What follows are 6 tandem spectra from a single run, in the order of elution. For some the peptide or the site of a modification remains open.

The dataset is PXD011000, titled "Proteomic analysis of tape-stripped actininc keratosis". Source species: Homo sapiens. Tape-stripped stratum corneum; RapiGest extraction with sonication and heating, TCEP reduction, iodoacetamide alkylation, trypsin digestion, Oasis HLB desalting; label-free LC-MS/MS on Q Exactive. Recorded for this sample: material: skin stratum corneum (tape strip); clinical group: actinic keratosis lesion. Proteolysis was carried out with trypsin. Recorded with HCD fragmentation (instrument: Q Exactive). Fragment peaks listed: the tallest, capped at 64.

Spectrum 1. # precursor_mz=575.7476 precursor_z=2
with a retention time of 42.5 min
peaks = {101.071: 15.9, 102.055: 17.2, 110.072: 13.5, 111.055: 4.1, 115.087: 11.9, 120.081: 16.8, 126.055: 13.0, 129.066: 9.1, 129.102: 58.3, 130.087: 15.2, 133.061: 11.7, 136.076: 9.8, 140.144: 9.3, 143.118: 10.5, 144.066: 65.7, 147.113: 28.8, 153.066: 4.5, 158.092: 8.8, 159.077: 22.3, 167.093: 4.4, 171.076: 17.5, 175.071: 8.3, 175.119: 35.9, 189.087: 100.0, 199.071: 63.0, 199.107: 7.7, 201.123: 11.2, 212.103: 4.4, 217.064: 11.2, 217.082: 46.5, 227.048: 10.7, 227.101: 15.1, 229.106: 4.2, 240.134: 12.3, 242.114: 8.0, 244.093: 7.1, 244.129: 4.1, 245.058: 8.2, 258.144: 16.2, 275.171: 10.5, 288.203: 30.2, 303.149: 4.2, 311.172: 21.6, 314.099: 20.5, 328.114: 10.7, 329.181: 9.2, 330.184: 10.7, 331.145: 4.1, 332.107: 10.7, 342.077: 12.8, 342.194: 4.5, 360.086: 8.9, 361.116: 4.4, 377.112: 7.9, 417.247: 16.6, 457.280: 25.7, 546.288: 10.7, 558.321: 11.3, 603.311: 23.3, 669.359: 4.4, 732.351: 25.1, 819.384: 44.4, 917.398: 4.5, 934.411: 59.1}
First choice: DTDSEE(+57.02)EIR, probability 50% or DTDSE(+57.02)EEIR, probability 20%
Measured neutral mass: 1149.481 Da
Ions assigned, assuming the first: 102.055 [Imm-E], 158.092 [y1-NH3], 175.119 [y1], 189.087 [a2], 199.071 [b2-H2O], 217.082 [b2], 288.203 [y2], 314.099 [b3-H2O], 332.107 [b3], 417.247 [y3], 603.311 [y4], 732.351 [y5], 819.384 [y6], 934.411 [y7]

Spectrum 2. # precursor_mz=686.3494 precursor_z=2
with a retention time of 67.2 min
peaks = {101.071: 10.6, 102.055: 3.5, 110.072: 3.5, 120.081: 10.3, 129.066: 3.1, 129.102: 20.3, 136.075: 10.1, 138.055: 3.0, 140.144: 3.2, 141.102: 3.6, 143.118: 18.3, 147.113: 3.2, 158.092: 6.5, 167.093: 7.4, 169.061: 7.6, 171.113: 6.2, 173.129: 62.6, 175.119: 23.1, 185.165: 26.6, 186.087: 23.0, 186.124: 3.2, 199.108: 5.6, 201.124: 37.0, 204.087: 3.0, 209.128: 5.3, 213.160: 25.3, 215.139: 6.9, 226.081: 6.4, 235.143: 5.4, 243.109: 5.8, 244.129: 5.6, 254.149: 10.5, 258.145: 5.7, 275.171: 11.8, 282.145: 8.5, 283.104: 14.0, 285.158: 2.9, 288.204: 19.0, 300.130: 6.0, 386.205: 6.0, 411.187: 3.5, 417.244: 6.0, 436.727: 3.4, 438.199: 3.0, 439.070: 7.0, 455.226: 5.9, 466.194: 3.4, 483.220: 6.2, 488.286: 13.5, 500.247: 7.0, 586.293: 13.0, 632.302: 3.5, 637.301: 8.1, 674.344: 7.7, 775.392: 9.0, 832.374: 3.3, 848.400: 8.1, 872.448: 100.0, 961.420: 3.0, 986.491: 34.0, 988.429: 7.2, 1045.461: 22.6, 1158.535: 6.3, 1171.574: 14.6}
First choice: SLGQNPTE(+57.02)AELR, probability 90%
Theoretical neutral mass: 1370.6790 Da
Error: +3.8 ppm
Share of listed intensity explained: 61%
Backbone bonds with an ion: 10 of 11
Species: Homo sapiens
Measured neutral mass: 1370.684 Da
Ions assigned: 101.071 [Imm-Q], 102.055 [Imm-E], 143.118 [int. LG-CO], 158.092 [y1-NH3], 171.113 [int. LG], 173.129 [a2], 175.119 [y1], 186.087 [int. GQ], 199.108 [int. PT], 201.124 [b2], 243.109 [int. QN], 258.145 [b3], 288.204 [y2], 300.130 [int. GQN], 386.205 [b4], 417.244 [y3], 436.727 [y7 2+], 483.220 [b5-NH3], 488.286 [y4], 500.247 [b5], 586.293 [y10 2+], 674.344 [y5], 775.392 [y6], 872.448 [y7], 986.491 [y8], 1171.574 [y10]

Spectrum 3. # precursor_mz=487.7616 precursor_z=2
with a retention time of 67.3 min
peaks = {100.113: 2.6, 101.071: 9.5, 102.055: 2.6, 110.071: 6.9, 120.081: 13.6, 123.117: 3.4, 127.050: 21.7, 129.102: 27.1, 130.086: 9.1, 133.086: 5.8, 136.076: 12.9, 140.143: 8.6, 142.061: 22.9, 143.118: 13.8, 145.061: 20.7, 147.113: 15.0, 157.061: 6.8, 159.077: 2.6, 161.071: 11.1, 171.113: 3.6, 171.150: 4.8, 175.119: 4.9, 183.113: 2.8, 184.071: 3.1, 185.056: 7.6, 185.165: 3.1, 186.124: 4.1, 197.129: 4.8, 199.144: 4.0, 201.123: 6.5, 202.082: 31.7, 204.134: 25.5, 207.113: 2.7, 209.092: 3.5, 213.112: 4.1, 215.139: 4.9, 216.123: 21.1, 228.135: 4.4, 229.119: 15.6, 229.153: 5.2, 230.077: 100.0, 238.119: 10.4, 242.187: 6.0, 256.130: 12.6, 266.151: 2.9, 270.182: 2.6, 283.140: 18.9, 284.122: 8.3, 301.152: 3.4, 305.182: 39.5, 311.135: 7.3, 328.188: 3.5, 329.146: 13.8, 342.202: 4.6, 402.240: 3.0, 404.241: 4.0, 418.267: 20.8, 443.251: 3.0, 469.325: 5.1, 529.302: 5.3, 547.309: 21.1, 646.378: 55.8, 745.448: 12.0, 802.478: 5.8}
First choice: (+57.02)-DGVVEITGK, probability 70%
Measured neutral mass: 973.509 Da
Ions assigned: 102.055 [Imm-E], 129.102 [y1-H2O], 130.086 [y1-NH3], 145.061 [a1], 147.113 [y1], 159.077 [int. TG], 171.150 [int. VV-CO], 186.124 [y2-H2O], 197.129 [int. IT-H2O], 199.144 [int. VV], 201.123 [y4-NH3 2+], 202.082 [a2], 204.134 [y2], 215.139 [int. IT], 229.119 [int. VE], 230.077 [b2], 301.152 [a3], 305.182 [y3], 311.135 [b3-H2O], 328.188 [int. VVE], 329.146 [b3], 342.202 [int. VEI], 418.267 [y4], 443.251 [int. VEIT], 529.302 [y5-H2O], 547.309 [y5], 646.378 [y6], 745.448 [y7]

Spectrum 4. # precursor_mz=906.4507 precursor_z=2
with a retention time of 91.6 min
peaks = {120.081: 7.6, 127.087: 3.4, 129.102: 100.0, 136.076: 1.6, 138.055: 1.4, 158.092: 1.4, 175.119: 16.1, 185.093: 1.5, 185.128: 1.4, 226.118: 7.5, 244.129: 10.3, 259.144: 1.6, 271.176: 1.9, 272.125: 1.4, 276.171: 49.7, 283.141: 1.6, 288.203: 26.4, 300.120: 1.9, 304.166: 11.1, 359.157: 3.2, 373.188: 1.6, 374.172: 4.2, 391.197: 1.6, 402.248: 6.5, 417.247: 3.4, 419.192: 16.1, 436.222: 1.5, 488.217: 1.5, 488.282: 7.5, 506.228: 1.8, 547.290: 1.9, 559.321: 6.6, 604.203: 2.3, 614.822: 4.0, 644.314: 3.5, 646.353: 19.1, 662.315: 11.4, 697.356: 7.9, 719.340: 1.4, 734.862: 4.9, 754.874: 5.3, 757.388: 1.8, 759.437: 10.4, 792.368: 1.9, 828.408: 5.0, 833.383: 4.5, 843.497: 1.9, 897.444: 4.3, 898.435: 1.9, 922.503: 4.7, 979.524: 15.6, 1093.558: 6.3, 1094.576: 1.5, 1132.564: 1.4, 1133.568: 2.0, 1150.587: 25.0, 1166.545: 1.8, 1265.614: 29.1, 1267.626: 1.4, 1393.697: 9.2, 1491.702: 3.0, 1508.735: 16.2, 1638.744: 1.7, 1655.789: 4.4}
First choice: (+57.02)-VFDKDGNGYISAAELR, probability 85%
Theoretical neutral mass: 1810.8850 Da
Error: +1.0 ppm
Share of listed intensity explained: 89%
Backbone bonds with an ion: 15 of 15
Species: Homo sapiens
Measured neutral mass: 1810.887 Da
Ions assigned: 120.081 [Imm-F], 129.102 [a1], 136.076 [Imm-Y], 158.092 [y1-NH3], 175.119 [y1], 244.129 [int. DK], 271.176 [y2-NH3], 272.125 [int. AAE], 276.171 [a2], 288.203 [y2], 304.166 [b2], 359.157 [int. DKD], 391.197 [a3], 417.247 [y3], 419.192 [b3], 488.282 [y4], 506.228 [int. FDKD], 547.290 [b4], 559.321 [y5], 644.314 [b5-H2O], 646.353 [y6], 662.315 [b5], 697.356 [y13 2+], 719.340 [b6], 754.874 [y14 2+], 759.437 [y7], 828.408 [y15 2+], 833.383 [b7], 897.444 [p-H2O 2+], 922.503 [y8], 979.524 [y9], 1093.558 [y10], 1132.564 [y11-H2O], 1133.568 [y11-NH3], 1150.587 [y11], 1166.545 [b10], 1265.614 [y12], 1393.697 [y13], 1491.702 [y14-NH3], 1508.735 [y14], 1655.789 [y15]

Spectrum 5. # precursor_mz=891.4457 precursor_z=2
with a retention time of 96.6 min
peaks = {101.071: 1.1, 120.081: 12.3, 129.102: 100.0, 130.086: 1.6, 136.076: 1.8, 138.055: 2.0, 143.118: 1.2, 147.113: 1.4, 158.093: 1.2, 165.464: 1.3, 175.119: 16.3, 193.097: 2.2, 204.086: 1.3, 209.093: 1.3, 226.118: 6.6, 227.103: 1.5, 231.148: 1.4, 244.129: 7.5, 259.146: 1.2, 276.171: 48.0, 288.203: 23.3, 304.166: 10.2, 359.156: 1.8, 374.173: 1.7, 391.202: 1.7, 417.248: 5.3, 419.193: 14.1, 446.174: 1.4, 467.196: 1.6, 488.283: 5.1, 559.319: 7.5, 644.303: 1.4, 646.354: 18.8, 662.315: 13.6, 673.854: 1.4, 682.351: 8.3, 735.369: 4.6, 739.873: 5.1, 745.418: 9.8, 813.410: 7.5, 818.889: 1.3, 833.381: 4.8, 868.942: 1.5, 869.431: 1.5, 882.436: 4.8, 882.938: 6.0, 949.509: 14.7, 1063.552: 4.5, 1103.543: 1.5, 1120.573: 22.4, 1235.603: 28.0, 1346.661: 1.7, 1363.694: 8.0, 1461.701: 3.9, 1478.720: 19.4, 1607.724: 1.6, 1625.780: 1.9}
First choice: (+57.02)-VFDKDGNGFVSAAELR, probability 85%
Theoretical neutral mass: 1780.8744 Da
Error: +1.4 ppm
Share of listed intensity explained: 91%
Backbone bonds with an ion: 14 of 15
Species: Homo sapiens
Measured neutral mass: 1780.877 Da
Ions assigned: 120.081 [Imm-F], 129.102 [a1], 158.093 [y1-NH3], 175.119 [y1], 244.129 [int. DK], 276.171 [a2], 288.203 [y2], 304.166 [b2], 359.156 [int. DKD], 391.202 [a3], 417.248 [y3], 419.193 [b3], 488.283 [y4], 559.319 [y5], 644.303 [b5-H2O], 646.354 [y6], 662.315 [b5], 682.351 [y13 2+], 739.873 [y14 2+], 745.418 [y7], 813.410 [y15 2+], 833.381 [b7], 882.436 [p-H2O 2+], 882.938 [p-NH3 2+], 949.509 [y9], 1063.552 [y10], 1103.543 [y11-NH3], 1120.573 [y11], 1235.603 [y12], 1346.661 [y13-NH3], 1363.694 [y13], 1461.701 [y14-NH3], 1478.720 [y14], 1625.780 [y15]

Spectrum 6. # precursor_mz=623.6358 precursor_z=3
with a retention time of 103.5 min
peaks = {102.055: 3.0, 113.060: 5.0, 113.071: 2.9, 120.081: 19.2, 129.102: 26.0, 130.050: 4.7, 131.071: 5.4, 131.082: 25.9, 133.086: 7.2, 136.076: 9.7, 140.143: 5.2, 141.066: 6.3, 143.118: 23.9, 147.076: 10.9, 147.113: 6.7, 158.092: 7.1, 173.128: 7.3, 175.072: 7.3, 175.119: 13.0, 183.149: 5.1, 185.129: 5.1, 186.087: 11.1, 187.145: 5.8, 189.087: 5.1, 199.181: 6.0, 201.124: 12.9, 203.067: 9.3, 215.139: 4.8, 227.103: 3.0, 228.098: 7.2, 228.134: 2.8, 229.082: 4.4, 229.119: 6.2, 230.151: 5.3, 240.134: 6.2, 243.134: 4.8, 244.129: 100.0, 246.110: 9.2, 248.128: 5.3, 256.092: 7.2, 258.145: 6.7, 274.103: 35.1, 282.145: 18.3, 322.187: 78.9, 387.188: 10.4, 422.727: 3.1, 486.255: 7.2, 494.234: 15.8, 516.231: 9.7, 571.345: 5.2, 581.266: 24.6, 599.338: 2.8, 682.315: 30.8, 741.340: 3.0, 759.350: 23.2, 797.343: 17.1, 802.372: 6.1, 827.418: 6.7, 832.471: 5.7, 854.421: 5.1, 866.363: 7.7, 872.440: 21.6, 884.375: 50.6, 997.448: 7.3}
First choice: (+57.02)-TDLEKDIISDTSGDFR, probability 75%
Measured neutral mass: 1867.886 Da
Ions assigned: 102.055 [Imm-E], 120.081 [Imm-F], 131.082 [a1], 158.092 [y1-NH3], 173.128 [int. IS-CO], 175.072 [int. SD-CO], 175.119 [y1], 189.087 [int. TS], 201.124 [int. IS], 203.067 [int. SD], 215.139 [int. LE-CO], 229.119 [int. DL], 230.151 [int. EK-CO], 240.134 [int. EK-H2O], 243.134 [int. LE], 244.129 [int. KD], 246.110 [a2], 256.092 [b2-H2O], 258.145 [int. EK], 274.103 [b2], 322.187 [y2], 387.188 [b3], 486.255 [int. DLEK], 494.234 [y4], 516.231 [b4], 581.266 [y5], 682.315 [y6], 741.340 [b6-H2O], 759.350 [b6], 797.343 [y7], 854.421 [b7-H2O], 866.363 [y8-H2O], 872.440 [b7], 884.375 [y8]